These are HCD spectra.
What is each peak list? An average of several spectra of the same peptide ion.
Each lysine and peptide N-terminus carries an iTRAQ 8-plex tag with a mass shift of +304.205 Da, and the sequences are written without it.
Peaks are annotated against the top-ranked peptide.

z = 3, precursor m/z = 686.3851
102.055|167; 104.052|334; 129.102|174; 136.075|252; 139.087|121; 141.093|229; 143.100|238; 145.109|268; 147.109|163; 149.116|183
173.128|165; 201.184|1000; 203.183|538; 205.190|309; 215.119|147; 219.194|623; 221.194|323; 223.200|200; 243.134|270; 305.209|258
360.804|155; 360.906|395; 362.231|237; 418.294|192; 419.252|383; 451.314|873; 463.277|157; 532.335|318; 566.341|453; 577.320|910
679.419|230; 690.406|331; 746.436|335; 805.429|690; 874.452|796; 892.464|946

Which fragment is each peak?
451.314 (y1), 566.341 (y2), 679.419 (y3), 362.231 (b1), 463.277 (b2), 577.320 (b3), 690.406 (b4), 805.429 (b5), 892.464 (b6), 874.452 (b6-H2O), 243.134 (internal-LE), 102.055 (Imm-E), 104.052 (Imm-M), 305.209 (cleaved tag)

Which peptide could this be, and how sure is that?
GTNLDSILEMLDK
ID confidence: very high, 99%